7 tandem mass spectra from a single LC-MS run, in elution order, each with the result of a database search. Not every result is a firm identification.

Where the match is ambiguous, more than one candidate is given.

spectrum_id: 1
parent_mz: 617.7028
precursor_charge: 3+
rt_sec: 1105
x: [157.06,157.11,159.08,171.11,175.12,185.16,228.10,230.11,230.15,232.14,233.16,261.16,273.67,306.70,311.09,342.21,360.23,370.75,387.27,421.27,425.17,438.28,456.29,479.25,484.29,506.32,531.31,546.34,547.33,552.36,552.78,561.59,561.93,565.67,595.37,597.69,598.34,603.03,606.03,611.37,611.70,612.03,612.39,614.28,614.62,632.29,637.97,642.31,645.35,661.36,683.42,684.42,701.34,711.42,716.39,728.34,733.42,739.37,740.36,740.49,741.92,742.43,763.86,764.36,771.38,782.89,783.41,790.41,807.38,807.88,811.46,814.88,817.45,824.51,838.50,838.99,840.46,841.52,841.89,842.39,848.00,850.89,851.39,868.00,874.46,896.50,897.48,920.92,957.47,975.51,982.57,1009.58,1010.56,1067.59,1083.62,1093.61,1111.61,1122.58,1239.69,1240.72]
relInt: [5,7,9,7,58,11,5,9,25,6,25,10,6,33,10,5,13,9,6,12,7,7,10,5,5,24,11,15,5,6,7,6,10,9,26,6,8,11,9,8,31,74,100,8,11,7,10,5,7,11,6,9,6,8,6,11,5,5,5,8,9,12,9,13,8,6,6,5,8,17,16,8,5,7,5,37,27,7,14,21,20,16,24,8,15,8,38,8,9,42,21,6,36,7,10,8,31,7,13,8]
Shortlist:
1. VLRDNIQ[Deamidated]GITKPAIRR (prob. 0.98)
Mods: deamidation on Q7 | Theoretical neutral mass: 1850.0850 Da | Neutral mass: 1850.087 Da
Marked peaks: y5 612.39, p-NH3(3+) 612.03, y1 175.12, b8 897.48, b15(2+) 838.99, b9 1010.56, y5(2+) 306.70, p-H2O(3+) 611.70, b10 1111.61, b7 840.46, y5-NH3 595.37, internal-TK 230.15, y9(2+) 506.32, a9 982.57, y14-NH3(2+) 811.46, y13(2+) isotope 742.43, y7(2+) 421.27, a2 185.16, a10 1083.62, a4 456.29, y6(2+) 370.75, y13(2+) 741.92, b10-H2O 1093.61, y15-NH3(2+) 868.00, y6 740.49, b6 711.42, internal-PAIR 438.28, y7-NH3 824.51, internal-GI 171.11, y1-H2O 157.11, a6 683.42, b4 484.29

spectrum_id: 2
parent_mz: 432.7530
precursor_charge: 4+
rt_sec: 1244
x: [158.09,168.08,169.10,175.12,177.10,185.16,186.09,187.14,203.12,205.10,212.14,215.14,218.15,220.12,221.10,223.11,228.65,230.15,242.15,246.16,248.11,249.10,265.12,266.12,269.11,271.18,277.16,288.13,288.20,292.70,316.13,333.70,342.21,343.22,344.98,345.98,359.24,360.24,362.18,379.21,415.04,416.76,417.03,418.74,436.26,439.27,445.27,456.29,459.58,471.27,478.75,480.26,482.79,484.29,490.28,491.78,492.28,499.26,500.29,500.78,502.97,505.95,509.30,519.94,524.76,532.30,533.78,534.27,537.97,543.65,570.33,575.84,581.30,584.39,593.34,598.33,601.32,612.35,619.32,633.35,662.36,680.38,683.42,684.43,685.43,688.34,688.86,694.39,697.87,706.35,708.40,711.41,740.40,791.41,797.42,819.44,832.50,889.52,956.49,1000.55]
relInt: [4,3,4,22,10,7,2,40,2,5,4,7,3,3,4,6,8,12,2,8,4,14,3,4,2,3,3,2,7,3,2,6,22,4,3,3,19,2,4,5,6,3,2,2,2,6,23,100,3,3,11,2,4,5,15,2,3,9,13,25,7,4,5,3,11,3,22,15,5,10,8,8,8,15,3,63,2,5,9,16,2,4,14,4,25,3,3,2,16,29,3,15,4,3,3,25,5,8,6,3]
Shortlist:
1. VLRDNIQGFTKPAIR (prob. 0.75)
Neutral mass: 1726.983 Da
Marked peaks: y4 456.29, b5 598.33, y9-NH3(2+) 500.78, y6 685.43, y8(2+) 445.27, y1 175.12, y3-NH3 342.21, y3 359.24, b6 711.41, y5 584.39, a6 683.42, y9-H2O(2+) 500.29, internal-TK 230.15, internal-GF-CO 177.10, y14(3+) 543.65, internal-LRDN 499.26, b5-NH3 581.30, y8 889.52, y4(2+) 228.65, a5 570.33, y2 288.20, a2 185.16, y4-NH3 439.27, b4 484.29, y9(2+) 509.30, internal-GF 205.10, y7 832.50, y13(3+) 505.95, internal-TK-H2O 212.14, internal-PA 169.10, y1-NH3 158.09, y6(2+) 343.22, y12(2+) 680.38, y7(2+) 416.76, y2-NH3 271.18, y9-NH3 1000.55, y5(2+) 292.70, y8-H2O(2+) 436.26, b6-NH3 694.39, internal-QG 186.09, internal-IQ 242.15

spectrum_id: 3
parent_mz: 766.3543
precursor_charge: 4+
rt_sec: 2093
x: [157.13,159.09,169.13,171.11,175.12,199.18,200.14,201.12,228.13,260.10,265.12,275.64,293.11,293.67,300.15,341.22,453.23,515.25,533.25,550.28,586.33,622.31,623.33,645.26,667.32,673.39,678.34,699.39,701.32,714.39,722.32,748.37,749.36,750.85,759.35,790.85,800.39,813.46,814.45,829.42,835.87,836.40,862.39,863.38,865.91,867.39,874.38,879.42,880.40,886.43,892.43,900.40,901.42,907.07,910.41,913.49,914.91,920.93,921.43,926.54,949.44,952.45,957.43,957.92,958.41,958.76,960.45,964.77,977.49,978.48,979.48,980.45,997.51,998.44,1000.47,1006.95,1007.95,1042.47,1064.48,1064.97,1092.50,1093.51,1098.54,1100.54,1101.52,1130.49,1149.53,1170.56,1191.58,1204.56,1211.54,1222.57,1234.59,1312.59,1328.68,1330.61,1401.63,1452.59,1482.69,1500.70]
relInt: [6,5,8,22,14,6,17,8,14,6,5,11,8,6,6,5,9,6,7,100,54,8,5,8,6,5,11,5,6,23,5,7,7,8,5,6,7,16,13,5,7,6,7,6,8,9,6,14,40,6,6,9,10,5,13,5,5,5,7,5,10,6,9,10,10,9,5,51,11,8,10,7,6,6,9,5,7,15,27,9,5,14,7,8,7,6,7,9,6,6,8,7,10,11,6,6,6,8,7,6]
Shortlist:
1. AVYEC[Carbamidomethyl]LRGGLDFTKDDEN[Deamidated]VNSQPFMR (prob. 0.50)
2. AVYEC[Carbamidomethyl]LRGGLDFTKDDENVN[Deamidated]SQPFMR (prob. 0.35)
3. AVYEC[Carbamidomethyl]LRGGLDFTKDDENVNSQ[Deamidated]PFMR (prob. 0.05)
Neutral mass: 3061.388 Da
Marked peaks, taking the likeliest candidate: y4 550.28, y24(3+) 964.77, b2 171.11, y1 175.12, y7 879.42, y9 1093.51, internal-GGL 228.13, y23(3+) 910.41, y4(2+) 275.64, y5 678.34, b8 949.44, b11 1234.59, y8 isotope 979.48, y3 453.23, y22(3+) 867.39, y12 1452.59, y8 978.48, y7-NH3 862.39, b16(2+) isotope 921.43, b20(2+) 1149.53, y10 1222.57, b13 1482.69, y4-NH3 533.25, y13(2+) 790.85, b7 892.43, y10-H2O 1204.56, b19(2+) 1092.50, b16(2+) 920.93, y15(2+) 914.91

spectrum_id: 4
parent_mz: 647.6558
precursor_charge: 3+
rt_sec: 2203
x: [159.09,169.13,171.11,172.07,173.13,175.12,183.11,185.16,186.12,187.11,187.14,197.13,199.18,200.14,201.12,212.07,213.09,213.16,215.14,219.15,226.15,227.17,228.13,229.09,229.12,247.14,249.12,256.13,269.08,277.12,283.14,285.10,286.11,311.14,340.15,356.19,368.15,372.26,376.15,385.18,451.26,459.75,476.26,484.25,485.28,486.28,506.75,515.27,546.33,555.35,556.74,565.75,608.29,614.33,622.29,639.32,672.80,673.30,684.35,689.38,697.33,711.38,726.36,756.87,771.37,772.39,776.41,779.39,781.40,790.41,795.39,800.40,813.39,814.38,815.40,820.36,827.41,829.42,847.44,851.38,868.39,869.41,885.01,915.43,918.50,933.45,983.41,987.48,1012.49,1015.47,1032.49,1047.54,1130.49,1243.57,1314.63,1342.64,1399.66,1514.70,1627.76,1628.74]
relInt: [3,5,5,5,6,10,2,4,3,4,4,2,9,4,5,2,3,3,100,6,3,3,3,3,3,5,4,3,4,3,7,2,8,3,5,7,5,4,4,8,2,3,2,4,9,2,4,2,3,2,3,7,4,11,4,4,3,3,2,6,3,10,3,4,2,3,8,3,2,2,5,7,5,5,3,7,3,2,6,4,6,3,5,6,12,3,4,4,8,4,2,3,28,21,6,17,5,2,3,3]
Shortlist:
1. FYTREGNFDLVGNNVPV (prob. 0.99)
Mods: none | Theoretical neutral mass: 1939.9428 Da | Neutral mass: 1939.946 Da
Marked peaks: y2 215.14, b9 1130.49, b10 1243.57, b11 1342.64, internal-GNN 286.11, internal-VGNN 385.18, b9(2+) 565.75, a2 283.14, b7 868.39, b12 1399.66, b14(2+) 814.38, b8 1015.47, b10(2+) 622.29, y14-NH3(2+) 756.87, b14 1627.76, b2 311.14, b5 697.33, b9-H2O(2+) 556.74, y2-H2O 197.13

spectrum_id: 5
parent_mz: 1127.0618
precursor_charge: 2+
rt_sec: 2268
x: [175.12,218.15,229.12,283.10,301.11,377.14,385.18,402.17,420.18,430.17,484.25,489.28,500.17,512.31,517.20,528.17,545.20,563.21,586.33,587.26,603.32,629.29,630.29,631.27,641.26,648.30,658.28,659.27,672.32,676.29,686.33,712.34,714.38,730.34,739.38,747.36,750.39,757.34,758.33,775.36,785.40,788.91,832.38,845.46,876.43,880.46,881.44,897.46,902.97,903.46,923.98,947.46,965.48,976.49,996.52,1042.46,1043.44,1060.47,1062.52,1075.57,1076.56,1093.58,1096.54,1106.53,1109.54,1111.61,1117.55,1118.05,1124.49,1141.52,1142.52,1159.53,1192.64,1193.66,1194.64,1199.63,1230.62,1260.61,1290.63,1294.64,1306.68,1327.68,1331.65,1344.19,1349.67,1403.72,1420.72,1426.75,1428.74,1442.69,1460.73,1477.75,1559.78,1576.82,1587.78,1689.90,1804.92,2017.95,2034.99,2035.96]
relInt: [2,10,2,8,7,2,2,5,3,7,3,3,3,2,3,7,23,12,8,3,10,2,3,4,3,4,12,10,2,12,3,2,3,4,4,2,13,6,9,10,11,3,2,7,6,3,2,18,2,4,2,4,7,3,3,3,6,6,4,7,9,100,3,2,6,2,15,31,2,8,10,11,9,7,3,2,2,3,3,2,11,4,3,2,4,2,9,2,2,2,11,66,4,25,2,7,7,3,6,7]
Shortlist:
1. EGNFDLVGNNVPVFFNRDAK with an M+1 precursor (prob. 0.99)
Mods: none | Theoretical neutral mass: 2251.1022 Da | Neutral mass: 2252.109 Da (M+1 peak)
Marked peaks: y9 1093.58, y13 1477.75, p-NH3(2+) 1118.05, y14 1576.82, b5-H2O 545.20, y7 897.46, p-H2O(2+) 1117.55, y6 750.39, b6-H2O 658.28, b6 676.29, b5 563.21, b11 1159.53, y13-NH3 1460.73, y11 1306.68, b11-NH3 1142.52, b6-NH3 659.27, b7 775.36, y5 603.32, y2 218.15, b7-NH3 758.33, y12 1420.72, y9-NH3 1076.56, y10 1192.64, b11-H2O 1141.52, b3-H2O 283.10, y15 1689.90, b4-H2O 430.17, y15(2+) 845.46, y16 1804.92, y9-H2O 1075.57, b3 301.11, b7-H2O 757.34, b10 1060.47, b10-NH3 1043.44, y16(2+) isotope 903.46, y14-NH3 1559.78, a6 648.30, y13(2+) 739.38, y8 996.52, y4 489.28, b10-H2O 1042.46, y14(2+) 788.91, internal-VGNN 385.18, b8 832.38, internal-NFD 377.14, y16(2+) 902.97, internal-DL 229.12, a7 747.36

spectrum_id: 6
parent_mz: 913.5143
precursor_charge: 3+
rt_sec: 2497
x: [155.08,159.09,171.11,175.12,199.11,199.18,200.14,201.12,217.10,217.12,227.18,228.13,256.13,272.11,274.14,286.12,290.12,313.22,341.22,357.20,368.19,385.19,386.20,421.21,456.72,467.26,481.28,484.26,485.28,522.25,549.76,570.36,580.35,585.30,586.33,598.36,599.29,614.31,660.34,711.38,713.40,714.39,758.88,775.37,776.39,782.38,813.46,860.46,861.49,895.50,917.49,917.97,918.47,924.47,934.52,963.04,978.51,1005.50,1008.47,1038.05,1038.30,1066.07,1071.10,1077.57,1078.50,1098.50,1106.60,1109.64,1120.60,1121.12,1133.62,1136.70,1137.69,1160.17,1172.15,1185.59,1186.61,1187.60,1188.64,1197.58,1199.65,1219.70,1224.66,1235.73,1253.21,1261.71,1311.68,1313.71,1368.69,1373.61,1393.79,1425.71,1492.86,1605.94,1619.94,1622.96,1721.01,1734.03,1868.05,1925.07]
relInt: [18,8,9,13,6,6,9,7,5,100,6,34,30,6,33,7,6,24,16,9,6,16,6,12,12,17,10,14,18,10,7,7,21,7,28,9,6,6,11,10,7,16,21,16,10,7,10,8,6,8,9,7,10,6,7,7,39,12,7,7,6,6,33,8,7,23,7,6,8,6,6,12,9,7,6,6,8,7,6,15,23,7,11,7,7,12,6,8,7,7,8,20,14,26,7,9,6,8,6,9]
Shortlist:
1. IGGIGTVPVGRVETGVLKPGMVVTFGPT (prob. 0.90)
Mods: none | Theoretical neutral mass: 2737.5201 Da | Neutral mass: 2737.521 Da
Marked peaks: y2 217.12, b3 228.13, y3 274.14, y21(2+) 1071.10, y3-H2O 256.13, b17 1605.94, a4 313.22, y24(2+) 1199.65, b7-H2O 580.35, internal-PGMV 385.19, b4 341.22, b16 1492.86, internal-PGMVV 484.26, y10 1005.50, y4 421.21, b26(2+) 1261.71, b6-H2O 481.28, y5 522.25, b2 171.11, b7 598.36, a3 200.14, b18 1734.03, b15 1393.79, internal-PGMVVT 585.30, a7 570.36, b13 1235.73, internal-PGM 286.12, b26-NH3(2+) 1253.21, y2-H2O 199.11, y11 1133.62

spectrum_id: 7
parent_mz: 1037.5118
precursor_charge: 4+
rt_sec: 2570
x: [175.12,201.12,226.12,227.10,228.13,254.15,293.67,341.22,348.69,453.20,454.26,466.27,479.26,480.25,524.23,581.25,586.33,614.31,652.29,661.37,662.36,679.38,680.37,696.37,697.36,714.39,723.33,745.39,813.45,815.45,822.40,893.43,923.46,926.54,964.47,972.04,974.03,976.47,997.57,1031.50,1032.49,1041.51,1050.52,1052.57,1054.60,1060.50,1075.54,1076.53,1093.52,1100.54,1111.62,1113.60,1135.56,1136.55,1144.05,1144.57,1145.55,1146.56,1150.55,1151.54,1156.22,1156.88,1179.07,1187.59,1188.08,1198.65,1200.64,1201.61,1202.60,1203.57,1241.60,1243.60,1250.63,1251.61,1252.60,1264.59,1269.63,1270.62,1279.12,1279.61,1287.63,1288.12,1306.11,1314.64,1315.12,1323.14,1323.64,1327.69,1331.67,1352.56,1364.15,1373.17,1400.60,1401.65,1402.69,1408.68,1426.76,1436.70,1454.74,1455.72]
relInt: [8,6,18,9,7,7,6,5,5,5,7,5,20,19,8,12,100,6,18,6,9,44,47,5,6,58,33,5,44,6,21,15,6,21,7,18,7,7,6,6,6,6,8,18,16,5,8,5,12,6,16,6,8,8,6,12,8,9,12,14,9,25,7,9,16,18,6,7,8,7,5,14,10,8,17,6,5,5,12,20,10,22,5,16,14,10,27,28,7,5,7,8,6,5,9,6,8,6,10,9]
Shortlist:
1. VTPQPGVPPEEAGAAVAAESSTGTWTTVWTDGLTSLDRYK with an M+1 precursor (prob. 0.85)
Mods: none | Theoretical neutral mass: 4145.0229 Da | Neutral mass: 4146.018 Da (M+1 peak)
Marked peaks: b7 679.38, y24(2+) 1323.64, y23(2+) 1288.12, y23-NH3(2+) 1279.61, internal-PQPGV 479.26, y9 1052.57, y22(2+) 1252.60, y24-H2O(2+) 1314.64, y21(2+) 1188.08, y24-NH3(2+) 1315.12, y22-H2O(2+) 1243.60, y20(2+) 1144.57, y23-H2O(2+) 1279.12, y12 1454.74, y11-H2O 1250.63, b7-NH3 662.36, b12 1202.60, y25(2+) 1373.17, y20-H2O(2+) 1135.56, y18(2+) 1050.52, y11-NH3 1251.61, internal-PPEEA 524.23, y21-H2O(2+) 1179.07, internal-PGV 254.15, y25-H2O(2+) 1364.15, y26(2+) 1408.68, b7-H2O 661.37, b2 201.12, y12-H2O 1436.70, y18-H2O(2+) 1041.51, b13-H2O 1241.60, internal-PPEE 453.20, y3 466.27

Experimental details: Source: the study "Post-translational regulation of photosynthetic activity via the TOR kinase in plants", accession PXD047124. The sample was obtained from Nicotiana benthamiana. The study asks how TOR kinase regulates the chloroplast ppGpp synthase RSH3. Proteomic runs in Nicotiana benthamiana leaves test proximity labelling of proteins by TurboID-LST8 against a TurboID-YFP control (with or without co-expressed RSH3-GFP, 30 min or 2 h biotin). They also map phosphosites on immunoprecipitated RSH3 N-terminal region-GFP after TOR inhibition with AZD-8055 or a mock control. Agroinfiltrated leaves; biotin-labelled proteins enriched on streptavidin beads, or GFP-fusions immunoprecipitated with anti-GFP nanobody beads; on-bead or S-trap trypsin digestion; C18 nanoLC, Q Exactive Plus positive mode, top-10 DDA. Sample details: material: leaf; treatment: vehicle (DMSO). The proteins underwent trypsin digestion. Fragmentation | HCD.